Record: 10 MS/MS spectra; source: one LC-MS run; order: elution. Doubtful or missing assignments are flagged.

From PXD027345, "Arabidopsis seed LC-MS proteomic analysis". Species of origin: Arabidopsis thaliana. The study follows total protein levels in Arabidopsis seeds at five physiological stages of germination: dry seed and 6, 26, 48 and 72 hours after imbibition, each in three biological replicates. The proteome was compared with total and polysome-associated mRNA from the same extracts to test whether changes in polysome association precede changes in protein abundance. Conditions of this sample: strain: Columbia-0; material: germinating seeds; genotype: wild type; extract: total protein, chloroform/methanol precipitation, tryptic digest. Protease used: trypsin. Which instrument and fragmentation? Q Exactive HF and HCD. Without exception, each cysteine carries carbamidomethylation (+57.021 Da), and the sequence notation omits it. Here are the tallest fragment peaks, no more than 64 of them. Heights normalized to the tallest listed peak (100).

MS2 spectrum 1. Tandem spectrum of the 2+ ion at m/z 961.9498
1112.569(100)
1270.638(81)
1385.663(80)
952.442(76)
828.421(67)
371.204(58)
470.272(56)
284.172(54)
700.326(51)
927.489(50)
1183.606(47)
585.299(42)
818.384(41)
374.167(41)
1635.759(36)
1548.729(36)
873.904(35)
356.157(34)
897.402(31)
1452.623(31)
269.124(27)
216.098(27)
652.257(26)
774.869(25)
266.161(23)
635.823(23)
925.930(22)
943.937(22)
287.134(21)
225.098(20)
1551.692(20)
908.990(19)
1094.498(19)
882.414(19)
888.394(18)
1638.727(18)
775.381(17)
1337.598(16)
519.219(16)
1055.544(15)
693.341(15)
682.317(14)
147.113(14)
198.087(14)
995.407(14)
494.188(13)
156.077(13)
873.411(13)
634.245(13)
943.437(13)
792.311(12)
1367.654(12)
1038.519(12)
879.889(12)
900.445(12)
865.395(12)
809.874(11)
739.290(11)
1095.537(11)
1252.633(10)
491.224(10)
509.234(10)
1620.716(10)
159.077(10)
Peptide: ASQSYDSAGQVKDDVSHK via the M+1 peak
Probability correct: 99%
Identified fragments:
mz,ion
147.113,y1
159.077,b2
198.087,internal SQ-H2O
216.098,internal SQ
225.098,internal SH
266.161,y2-H2O
269.124,b3-H2O
284.172,y2
287.134,b3
356.157,b4-H2O
371.204,y3
374.167,b4
470.272,y4
494.188,internal QSYD
519.219,b5-H2O
585.299,y5
634.245,b6-H2O
635.823,y12(2+)
652.257,b6
682.317,y6-H2O
693.341,y13(2+)
700.326,y6
739.290,b7
774.869,y14(2+)
792.311,b8-H2O
809.874,y15-NH3(2+)
818.384,y15(2+)
828.421,y7
873.411,y16-H2O(2+)
873.904,y16-NH3(2+)
879.889,b17-NH3(2+)
882.414,y16(2+)
888.394,b17(2+)
925.930,y17(2+)
927.489,y8
952.442,prec-H2O(2+)
995.407,b10
1038.519,y9-NH3
1055.544,y9
1095.537,y10-NH3
1112.569,y10
1183.606,y11
1252.633,y12-H2O
1270.638,y12
1337.598,b13
1367.654,y13-H2O
1385.663,y13
1452.623,b14
1548.729,y14
1551.692,b15
1620.716,b16-H2O
1635.759,y15
1638.727,b16

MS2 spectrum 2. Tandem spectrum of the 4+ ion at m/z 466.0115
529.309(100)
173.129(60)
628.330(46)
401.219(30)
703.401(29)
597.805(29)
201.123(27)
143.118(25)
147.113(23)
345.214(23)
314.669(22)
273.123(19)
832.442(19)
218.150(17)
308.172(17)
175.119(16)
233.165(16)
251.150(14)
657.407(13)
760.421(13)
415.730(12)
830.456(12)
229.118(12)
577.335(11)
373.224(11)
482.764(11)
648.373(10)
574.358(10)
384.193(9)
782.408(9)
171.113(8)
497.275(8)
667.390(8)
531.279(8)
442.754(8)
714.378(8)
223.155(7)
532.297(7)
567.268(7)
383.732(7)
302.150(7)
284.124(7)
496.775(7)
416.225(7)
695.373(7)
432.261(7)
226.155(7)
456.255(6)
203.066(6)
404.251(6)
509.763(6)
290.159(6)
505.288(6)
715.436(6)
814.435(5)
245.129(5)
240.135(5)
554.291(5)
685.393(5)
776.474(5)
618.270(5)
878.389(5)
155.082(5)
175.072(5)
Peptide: AVHLSTKN(deam)GPKVPGEPTK
Probability correct: 85%
Identified fragments:
mz,ion
143.118,a2
147.113,y1
171.113,b2
229.118,y4-NH3(2+)
284.124,internal PGE
290.159,b3-H2O
308.172,b3
314.669,y6(2+)
345.214,y3
496.775,y10-NH3(2+)
497.275,y10-NH3(2+) M+1
505.288,y10(2+)
531.279,y5
554.291,y11-NH3(2+)
628.330,y6

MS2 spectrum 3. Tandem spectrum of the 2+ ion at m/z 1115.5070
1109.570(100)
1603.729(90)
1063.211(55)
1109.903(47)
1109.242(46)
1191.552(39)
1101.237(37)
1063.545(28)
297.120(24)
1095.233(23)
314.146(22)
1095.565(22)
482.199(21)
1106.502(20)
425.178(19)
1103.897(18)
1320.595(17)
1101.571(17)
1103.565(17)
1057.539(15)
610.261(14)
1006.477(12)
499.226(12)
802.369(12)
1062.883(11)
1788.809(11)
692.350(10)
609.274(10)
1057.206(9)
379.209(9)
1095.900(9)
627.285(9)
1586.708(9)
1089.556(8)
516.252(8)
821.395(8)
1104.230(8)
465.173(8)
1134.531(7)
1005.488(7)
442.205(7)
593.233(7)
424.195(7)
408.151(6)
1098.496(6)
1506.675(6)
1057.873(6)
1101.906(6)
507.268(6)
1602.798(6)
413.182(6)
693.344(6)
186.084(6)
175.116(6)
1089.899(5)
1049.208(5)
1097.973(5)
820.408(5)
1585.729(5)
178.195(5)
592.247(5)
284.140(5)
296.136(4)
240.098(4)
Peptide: QGQQGQPWEGQGQ(deam)QGQQGFR
Probability correct: 45%
Competing matches: QGQQGQPWEGQGQQ(deam)GQQGFR, 25%; QGQQGQPWEGQ(deam)GQQGQQGFR, 20%; QGQQGQPWEGQGQQGQ(deam)QGFR, 5%
These differ only in where the modification sits.
Identified fragments (top candidate):
mz,ion
284.140,internal PW
296.136,b3-H2O
297.120,b3-NH3
314.146,b3
379.209,y3
413.182,internal PWE
424.195,b4-H2O
425.178,b4-NH3
442.205,b4
482.199,b5-NH3
499.226,b5
507.268,y4
609.274,b6-H2O
610.261,b6-NH3
627.285,b6
692.350,y6
802.369,y14(2+)
820.408,y7
1006.477,y9
1106.502,prec-H2O(2+)
1134.531,y10
1191.552,y11
1320.595,y12
1506.675,y13
1585.729,y14-H2O
1586.708,y14-NH3
1603.729,y14
1788.809,y16

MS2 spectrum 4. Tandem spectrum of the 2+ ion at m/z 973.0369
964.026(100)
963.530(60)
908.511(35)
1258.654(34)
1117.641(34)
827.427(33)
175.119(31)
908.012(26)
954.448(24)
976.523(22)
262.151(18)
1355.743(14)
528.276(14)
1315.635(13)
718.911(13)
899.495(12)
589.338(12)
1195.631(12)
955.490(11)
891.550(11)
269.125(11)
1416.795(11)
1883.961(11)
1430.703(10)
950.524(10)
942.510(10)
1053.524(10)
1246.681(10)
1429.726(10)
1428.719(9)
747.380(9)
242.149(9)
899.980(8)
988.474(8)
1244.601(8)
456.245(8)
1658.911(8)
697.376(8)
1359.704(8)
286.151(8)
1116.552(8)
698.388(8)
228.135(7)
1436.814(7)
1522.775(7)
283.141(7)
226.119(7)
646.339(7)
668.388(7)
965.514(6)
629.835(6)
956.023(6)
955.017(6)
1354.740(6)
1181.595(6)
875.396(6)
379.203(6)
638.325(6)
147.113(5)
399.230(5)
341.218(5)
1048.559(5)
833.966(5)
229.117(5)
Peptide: ERIEAVEPEKNLITFR via the M+1 peak
Probability correct: 99%
Identified fragments:
mz,ion
175.119,y1
228.135,internal NL
229.117,internal VE
269.125,b2-NH3
286.151,b2
341.218,internal NLI
399.230,b3
528.276,b4
698.388,b6
827.427,b7
891.550,y7
899.495,y15-NH3(2+)
908.012,y15(2+)
908.511,y15(2+) M+1
963.530,prec-H2O(2+)
964.026,prec-NH3(2+)
1053.524,b9
1117.641,y9
1246.681,y10
1416.795,y12
1658.911,y14

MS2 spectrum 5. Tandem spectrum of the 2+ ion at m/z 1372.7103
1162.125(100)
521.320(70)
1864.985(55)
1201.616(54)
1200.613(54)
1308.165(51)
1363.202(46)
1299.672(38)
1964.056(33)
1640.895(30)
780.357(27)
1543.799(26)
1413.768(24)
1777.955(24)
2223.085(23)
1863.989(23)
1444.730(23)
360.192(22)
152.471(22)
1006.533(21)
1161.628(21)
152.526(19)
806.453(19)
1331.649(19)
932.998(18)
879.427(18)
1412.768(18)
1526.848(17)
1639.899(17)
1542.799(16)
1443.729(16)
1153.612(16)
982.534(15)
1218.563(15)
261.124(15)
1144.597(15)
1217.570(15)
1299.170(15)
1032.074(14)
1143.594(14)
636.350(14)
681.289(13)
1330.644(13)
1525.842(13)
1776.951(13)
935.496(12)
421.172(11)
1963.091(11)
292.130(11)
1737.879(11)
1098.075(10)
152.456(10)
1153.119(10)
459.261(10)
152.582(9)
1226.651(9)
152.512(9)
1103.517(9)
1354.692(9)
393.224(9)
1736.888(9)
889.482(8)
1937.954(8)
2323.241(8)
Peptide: SGFEPYVVSHN(deam)LLVGHAEAVDAFRK via the M+1 peak
Probability correct: 85%
Competing matches: SGFEPYVVSHNLLVGHAEAVDAFRK via the M+2 peak, 5%
Deamidation and a 13C precursor both add about 1 Da.
Identified fragments (top candidate):
mz,ion
261.124,internal PY
292.130,b3
360.192,internal PYV
421.172,b4
459.261,internal PYVV
521.320,y4
636.350,y5
681.289,b6
780.357,b7
806.453,y7
879.427,b8
889.482,y16(2+)
932.998,y17(2+)
935.496,y8
982.534,y18(2+)
1006.533,y9
1032.074,y19(2+)
1103.517,b10
1143.594,y10
1144.597,y10 M+1
1153.119,y21-H2O(2+)
1153.612,y21-NH3(2+)
1162.125,y21(2+)
1200.613,y11
1201.616,y11 M+1
1218.563,b11
1226.651,y22(2+)
1299.170,b24(2+)
1299.672,y12
1331.649,b12
1363.202,prec-H2O(2+)
1412.768,y13
1413.768,y13 M+1
1444.730,b13
1525.842,y14
1526.848,y14 M+1
1543.799,b14
1640.895,y15
1737.879,b16
1777.955,y16
1864.985,y17
1937.954,b18
1964.056,y18
2223.085,b21
2323.241,y21

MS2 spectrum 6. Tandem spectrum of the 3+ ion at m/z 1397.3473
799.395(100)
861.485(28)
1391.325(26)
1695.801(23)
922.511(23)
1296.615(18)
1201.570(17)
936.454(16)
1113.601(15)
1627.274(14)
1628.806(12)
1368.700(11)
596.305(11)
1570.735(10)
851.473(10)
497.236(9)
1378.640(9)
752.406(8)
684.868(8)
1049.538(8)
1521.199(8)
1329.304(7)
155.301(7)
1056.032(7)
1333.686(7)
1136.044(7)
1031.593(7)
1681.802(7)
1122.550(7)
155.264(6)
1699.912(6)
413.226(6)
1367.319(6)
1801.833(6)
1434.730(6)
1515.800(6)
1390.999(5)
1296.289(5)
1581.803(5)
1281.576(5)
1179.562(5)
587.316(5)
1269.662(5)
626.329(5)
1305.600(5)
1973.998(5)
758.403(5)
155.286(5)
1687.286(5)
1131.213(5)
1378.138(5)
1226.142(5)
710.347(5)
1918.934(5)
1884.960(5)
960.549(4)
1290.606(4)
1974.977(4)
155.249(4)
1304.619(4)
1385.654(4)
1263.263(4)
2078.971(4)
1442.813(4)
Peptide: RAGQPIEVAPSYVFLACNHCSSYFTGQVLHPNGGAVVN(deam)A via the M+1 peak
Probability correct: 90%
Identified fragments:
mz,ion
413.226,b4
626.329,b12-H2O(2+)
684.868,b13(2+)
752.406,b7
758.403,b14(2+)
799.395,y9
851.473,b8
922.511,b9
936.454,y10
1049.538,y11
1056.032,b19(2+)
1136.044,b20(2+)
1179.562,b21(2+)
1269.662,b12
1304.619,b23(2+)
1333.686,y14
1378.138,b24(2+)
1378.640,b24(2+) M+1
1390.999,prec-H2O(3+)
1391.325,prec-NH3(3+)
1434.730,y15
1515.800,b14
1521.199,b27(2+)
1570.735,b28(2+)
1581.803,y16
1627.274,b29(2+)
1687.286,b30-NH3(2+)
1695.801,b30(2+)
1699.912,b16
1918.934,y19
1973.998,b18
2078.971,y20

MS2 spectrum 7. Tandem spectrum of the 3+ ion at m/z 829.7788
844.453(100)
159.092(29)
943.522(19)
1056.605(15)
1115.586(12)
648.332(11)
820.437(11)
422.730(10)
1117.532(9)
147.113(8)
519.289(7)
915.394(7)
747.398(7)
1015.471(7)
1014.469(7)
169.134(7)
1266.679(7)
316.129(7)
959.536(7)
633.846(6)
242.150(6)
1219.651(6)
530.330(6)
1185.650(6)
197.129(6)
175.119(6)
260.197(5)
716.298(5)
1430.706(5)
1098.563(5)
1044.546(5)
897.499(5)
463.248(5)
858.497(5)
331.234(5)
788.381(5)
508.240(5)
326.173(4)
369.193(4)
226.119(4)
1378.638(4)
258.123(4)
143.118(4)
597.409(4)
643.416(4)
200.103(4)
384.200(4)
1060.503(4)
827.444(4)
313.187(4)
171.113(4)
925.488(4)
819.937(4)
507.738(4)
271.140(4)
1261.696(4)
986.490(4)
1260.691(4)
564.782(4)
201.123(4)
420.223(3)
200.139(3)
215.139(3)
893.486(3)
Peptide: GIAAQNTQLFAWEIVPVEVSTGR via the M+1 peak
Probability correct: 99%
Identified fragments:
mz,ion
143.118,a2
159.092,imm W
169.134,internal VP-CO
171.113,b2
175.119,y1
197.129,internal VP
200.103,internal AQ
242.150,b3
258.123,internal AW
271.140,internal AAQ
313.187,b4
316.129,internal WE
326.173,internal PVE
420.223,y4
422.730,y8(2+)
519.289,y5
648.332,y6
747.398,y7
844.453,y8
943.522,y9
1044.546,b10
1056.605,y10
1098.563,b11-NH3
1115.586,b11
1185.650,y11
1430.706,b13

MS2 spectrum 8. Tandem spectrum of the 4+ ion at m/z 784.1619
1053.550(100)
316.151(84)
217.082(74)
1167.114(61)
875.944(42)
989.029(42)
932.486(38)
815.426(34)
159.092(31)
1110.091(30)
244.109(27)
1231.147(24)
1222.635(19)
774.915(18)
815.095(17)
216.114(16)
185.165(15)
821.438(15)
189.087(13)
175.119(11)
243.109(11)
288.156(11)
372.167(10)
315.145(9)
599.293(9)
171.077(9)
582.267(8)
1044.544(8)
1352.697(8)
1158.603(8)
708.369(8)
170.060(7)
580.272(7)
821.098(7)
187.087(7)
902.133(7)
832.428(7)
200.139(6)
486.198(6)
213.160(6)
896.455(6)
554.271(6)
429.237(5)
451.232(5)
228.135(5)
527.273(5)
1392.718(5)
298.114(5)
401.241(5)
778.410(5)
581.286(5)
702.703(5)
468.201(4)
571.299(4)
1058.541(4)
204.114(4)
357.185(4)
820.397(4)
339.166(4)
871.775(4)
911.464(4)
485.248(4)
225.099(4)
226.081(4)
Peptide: TDVIGWQNIELISDRPLETMLKEFER via the M+1 peak
Probability correct: 99%
Identified fragments:
mz,ion
159.092,imm W
175.119,y1
185.165,internal VI-CO
189.087,a2
200.139,internal NI-CO
213.160,internal VI
216.114,internal GW-CO
217.082,b2
228.135,internal NI
243.109,internal QN
244.109,internal GW
288.156,a3
315.145,internal WQ
316.151,b3
372.167,internal GWQ
401.241,a4
429.237,b4
451.232,y3
485.248,internal IGWQ
527.273,y8(2+)
580.272,y4
702.703,y17(3+)
708.369,y5
774.915,y12(2+)
778.410,y19(3+)
821.098,y20(3+)
821.438,y20(3+) M+1
832.428,y13(2+)
875.944,y14(2+)
902.133,y22(3+)
932.486,y15(2+)
989.029,y16(2+)
1044.544,y17-H2O(2+)
1053.550,y8
1110.091,y18(2+)
1158.603,y19-NH3(2+)
1167.114,y19(2+)
1222.635,y20-NH3(2+)
1231.147,y20(2+)
1352.697,y22(2+)
1392.718,y11

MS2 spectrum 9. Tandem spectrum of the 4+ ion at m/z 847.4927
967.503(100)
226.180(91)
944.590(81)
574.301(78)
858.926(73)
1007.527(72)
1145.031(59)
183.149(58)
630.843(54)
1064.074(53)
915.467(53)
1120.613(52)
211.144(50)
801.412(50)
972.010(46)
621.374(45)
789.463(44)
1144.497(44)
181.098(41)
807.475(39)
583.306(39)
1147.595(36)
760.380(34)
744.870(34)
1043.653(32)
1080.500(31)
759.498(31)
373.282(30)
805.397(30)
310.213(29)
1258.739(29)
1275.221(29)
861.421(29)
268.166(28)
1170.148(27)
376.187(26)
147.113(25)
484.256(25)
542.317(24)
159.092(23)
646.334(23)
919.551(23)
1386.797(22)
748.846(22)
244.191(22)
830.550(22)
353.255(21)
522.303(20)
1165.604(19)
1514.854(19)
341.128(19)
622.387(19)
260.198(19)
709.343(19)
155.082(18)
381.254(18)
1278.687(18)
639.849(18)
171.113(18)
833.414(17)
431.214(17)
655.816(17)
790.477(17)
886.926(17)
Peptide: TGLHLVSVCPTLVLGPILQQNTVNASSLVLLK via the M+2 peak
Probability correct: 99%
Identified fragments:
mz,ion
147.113,y1
260.198,y2
268.166,internal LGP
373.282,y3
381.254,internal LGPI
484.256,b9(2+)
522.303,b5
574.301,b11-H2O(2+)
583.306,b11(2+)
621.374,b6
630.843,b12-H2O(2+)
639.849,b12(2+)
759.498,y7
789.463,b8-H2O
807.475,b8
919.551,y17(2+)
967.503,b9
1043.653,y10
1147.595,b11-H2O
1165.604,b11
1258.739,y12
1278.687,b12
1386.797,y13
1514.854,y14

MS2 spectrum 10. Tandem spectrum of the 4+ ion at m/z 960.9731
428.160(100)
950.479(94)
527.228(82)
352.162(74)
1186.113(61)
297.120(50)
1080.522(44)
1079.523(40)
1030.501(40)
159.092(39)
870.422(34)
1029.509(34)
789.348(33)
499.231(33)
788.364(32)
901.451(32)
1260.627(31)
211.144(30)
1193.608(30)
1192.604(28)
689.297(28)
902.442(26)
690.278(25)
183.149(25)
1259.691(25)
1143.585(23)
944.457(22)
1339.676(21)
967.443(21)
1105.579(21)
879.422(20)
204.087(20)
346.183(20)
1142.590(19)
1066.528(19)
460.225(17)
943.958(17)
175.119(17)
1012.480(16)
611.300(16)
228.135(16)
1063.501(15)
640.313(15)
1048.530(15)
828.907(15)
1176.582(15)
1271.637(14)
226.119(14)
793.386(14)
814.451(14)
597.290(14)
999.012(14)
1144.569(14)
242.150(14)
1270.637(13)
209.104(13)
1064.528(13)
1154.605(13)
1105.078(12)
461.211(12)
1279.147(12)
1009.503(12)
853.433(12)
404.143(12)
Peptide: AHQLLSN(deam)GHSDVPVEATFINLEQFLEPLELCYR
Probability correct: 80%
Competing matches: AHQ(deam)LLSNGHSDVPVEATFINLEQFLEPLELCYR, 5%
These differ only in where the modification sits.
Identified fragments (top candidate):
mz,ion
175.119,y1
209.104,b2
611.300,y4
793.386,b15(2+)
828.907,b16(2+)
853.433,y6
870.422,b17-H2O(2+)
879.422,b17(2+)
943.958,b18-H2O(2+)
944.457,b18-NH3(2+)
950.479,y7
1009.503,b19(2+)
1064.528,y27(3+)
1066.528,b20(2+)
1079.523,y8
1080.522,y8 M+1
1192.604,y9
1193.608,y9 M+1
1339.676,y10